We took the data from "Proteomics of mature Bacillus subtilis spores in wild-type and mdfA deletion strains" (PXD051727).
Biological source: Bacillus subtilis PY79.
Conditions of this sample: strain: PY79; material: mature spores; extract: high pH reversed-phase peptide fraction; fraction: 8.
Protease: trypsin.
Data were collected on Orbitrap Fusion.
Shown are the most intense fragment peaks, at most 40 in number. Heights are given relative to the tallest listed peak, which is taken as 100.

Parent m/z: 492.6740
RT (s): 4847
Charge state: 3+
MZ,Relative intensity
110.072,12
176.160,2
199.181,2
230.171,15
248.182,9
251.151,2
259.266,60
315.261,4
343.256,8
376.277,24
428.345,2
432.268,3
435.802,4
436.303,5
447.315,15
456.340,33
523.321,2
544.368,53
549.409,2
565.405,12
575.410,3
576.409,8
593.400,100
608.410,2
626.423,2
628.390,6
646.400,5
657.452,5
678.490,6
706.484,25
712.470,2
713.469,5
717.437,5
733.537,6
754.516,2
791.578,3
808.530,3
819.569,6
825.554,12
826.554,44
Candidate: (tmt)-LIHLLIPAK(tmt)
Match probability: 0.99
Other contenders: none close
Elemental formula: C66[13C]8H128N14[15N]2O14
Bond coverage: 8 of 8
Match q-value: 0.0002
Protein: Uncharacterized protein YqeW (yqeW, P54463)
Observed mass: 1475.000 Da
Peak annotations: 110.072 immonium H, 230.171 tag ion, 251.151 internal IH, 315.261 a1, 343.256 b1, 376.277 y1, 428.345 a2, 447.315 y2, 456.340 b2, 544.368 y3, 565.405 a3, 593.400 b3, 657.452 y4, 678.490 a4, 706.484 b4, 791.578 a5, 819.569 b5